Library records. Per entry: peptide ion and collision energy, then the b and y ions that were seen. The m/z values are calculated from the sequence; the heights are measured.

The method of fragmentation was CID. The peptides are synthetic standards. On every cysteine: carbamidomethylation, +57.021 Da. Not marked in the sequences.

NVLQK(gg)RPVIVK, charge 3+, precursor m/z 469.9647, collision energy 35
214.119	8	b2
327.203	2	b3
356.247	2	y6^2
427.254	2	b6^2
455.261	31	b4
458.334	11	y4
477.316	1	y7^2
525.314	1	b8^2
541.346	9	y8^2
555.386	2	y5
581.856	1	b9^2
597.888	100	y9^2
631.391	4	b10^2
647.422	8	y10^2

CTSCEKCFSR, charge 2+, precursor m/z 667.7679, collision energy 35
262.151	28	y2
349.118	10	b3
409.219	32	y3
463.662	5	b7^2
493.713	11	y7^2
509.148	3	b4
537.196	78	b8^2
569.250	100	y4
580.712	5	b9^2
587.753	25	y9^2
638.191	32	b5
697.345	76	y5
766.286	13	b6
826.388	34	y6
926.316	7	b7
986.418	37	y7
1073.450	65	y8
1160.417	8	b9
1174.498	4	y9

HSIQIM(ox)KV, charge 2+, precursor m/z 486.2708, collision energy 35
225.098	29	b2
246.181	29	y2
290.166	6	b5^2
338.182	9	b3
363.684	12	b6^2
374.225	3	y6^2
393.217	24	y3
427.731	100	b7^2
466.241	24	b4
506.301	12	y4
579.325	26	b5
634.359	9	y5
726.360	82	b6
747.443	26	y6
834.475	32	y7
854.455	15	b7

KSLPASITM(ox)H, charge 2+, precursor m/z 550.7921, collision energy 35
156.077	3	y1
216.134	4	b2
303.112	3	y2
329.218	15	b3
386.687	10	y7^2
404.160	16	y3
443.229	7	y8^2
497.308	6	b5
517.244	6	y4
584.340	3	b6
604.276	12	y5
675.313	7	y6
697.424	13	b7
772.366	100	y7
798.472	6	b8
885.450	16	y8
945.507	24	b9
972.482	37	y9

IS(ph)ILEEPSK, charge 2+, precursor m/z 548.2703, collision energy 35
234.145	5	y2
281.090	29	b2
295.145	3	y5^2
331.198	66	y3
351.687	55	y6^2
394.174	13	b3
408.229	13	y7^2
460.240	100	y4
491.728	9	y8^2
507.258	28	b4
589.283	88	y5
636.300	34	b5
702.367	99	y6
765.343	15	b6
815.451	64	y7
949.428	4	b8
982.449	22	y8

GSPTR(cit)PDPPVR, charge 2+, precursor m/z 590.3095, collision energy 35
343.161	7	b4
356.667	3	b7^2
419.233	1	y7^2
468.293	77	y4
500.246	34	b5
503.254	1	b10^2
518.283	63	y9^2
561.799	2	y10^2
583.320	2	y5
680.373	100	y6
712.326	20	b7
837.458	3	y7
938.505	1	y8
1005.500	2	b10
1035.558	1	y9

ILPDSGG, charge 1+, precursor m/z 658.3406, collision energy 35
432.173	100	y5
526.287	6	b5
545.257	1	y6
583.309	6	b6

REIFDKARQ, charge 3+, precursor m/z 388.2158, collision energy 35
147.076	2	y1
251.658	22	y4^2
286.151	7	b2
303.178	6	y2
309.172	7	y5^2
374.215	55	y3
382.706	100	y6^2
399.235	20	b3
430.735	2	b7^2
439.248	5	y7^2
502.310	7	y4
503.769	3	y8^2
508.785	10	b8^2
546.303	13	b4
617.337	7	y5
661.330	23	b5

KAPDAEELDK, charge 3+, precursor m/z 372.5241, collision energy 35
147.113	17	y1
188.116	2	y3^2
200.139	12	b2
206.613	2	b4^2
242.132	17	b5^2
252.637	23	y4^2
262.140	23	y2
297.192	33	b3
306.653	87	b6^2
317.158	21	y5^2
352.677	7	y6^2
375.224	4	y3
410.190	2	y7^2
412.219	27	b4
427.716	17	b8^2
458.717	14	y8^2
483.256	41	b5
485.230	12	b9^2
494.235	12	y9^2
504.266	100	y4
612.299	20	b6
633.309	12	y5
741.341	3	b7

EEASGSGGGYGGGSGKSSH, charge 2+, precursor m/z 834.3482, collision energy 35
243.109	2	y2
330.141	9	y3
417.162	5	b4
474.183	1	b5
515.257	3	y5
525.734	3	y12^2
554.244	5	y13^2
561.215	4	b6
597.760	13	y14^2
602.289	4	y6
618.237	10	b7
626.271	7	y15^2
659.311	7	y7
669.781	27	b16^2
675.258	2	b8
705.306	100	y17^2
713.297	7	b17^2
716.332	10	y8
732.279	10	b9
756.813	8	b18^2
769.827	17	y18^2
773.354	58	y9
936.417	4	y10
993.438	13	y11
1009.386	2	b12
1050.460	6	y12
1066.407	2	b13
1107.481	19	y13
1153.439	4	b14
1194.513	18	y14
1210.461	1	b15
1251.535	18	y15
1338.567	18	y16
1409.604	5	y17
1425.588	9	b17

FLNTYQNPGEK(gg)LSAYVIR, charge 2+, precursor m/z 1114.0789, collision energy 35
375.203	3	b3
387.271	6	y3
476.250	3	b4
550.335	16	y4
621.372	21	y5
639.314	12	b5
673.875	3	y11^2
708.404	36	y6
730.896	2	y12^2
767.372	7	b6
794.926	2	y13^2
803.897	2	b13^2
821.488	20	y7
876.457	5	y14^2
881.415	12	b7
926.981	9	y15^2
984.003	22	y16^2
1027.023	1	b17^2
1035.489	3	b9
1040.545	2	y17^2
1063.626	21	y8
1164.532	5	b10
1192.668	4	y9
1249.690	6	y10
1346.743	100	y11
1406.670	5	b11
1460.786	45	y12
1519.754	9	b12
1588.844	18	y13
1606.786	3	b13
1677.823	6	b14
1751.907	6	y14
1840.886	5	b15
1852.955	2	y15
1939.955	4	b16

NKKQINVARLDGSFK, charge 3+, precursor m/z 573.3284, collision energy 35
243.145	5	b2
294.181	2	y2
333.676	1	y6^2
371.240	2	b3
381.213	2	y3
413.251	1	b7^2
438.235	17	y4
447.246	3	y8^2
448.769	2	b8^2
496.780	2	y9^2
499.299	3	b4
526.820	8	b9^2
553.262	17	y5
583.362	3	b10^2
610.343	16	y11^2
612.383	2	b5
640.875	20	b11^2
666.346	11	y6
669.386	3	b12^2
674.373	51	y12^2
712.902	7	b13^2
726.426	3	b6
738.420	100	y13^2
786.436	19	b14^2
802.468	2	y14^2
822.447	1	y7
893.484	1	y8

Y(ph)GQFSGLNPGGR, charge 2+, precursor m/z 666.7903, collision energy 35
232.140	2	y2
289.162	2	y3
301.058	9	b2
386.215	100	y4
429.117	14	b3
500.258	45	y5
516.765	4	y10^2
545.275	7	y11^2
576.185	20	b4
613.342	6	y6
720.239	2	b6
757.395	41	y8
833.323	24	b7
904.464	37	y9
947.366	56	b8
1044.419	3	b9
1101.440	3	b10
1158.462	3	b11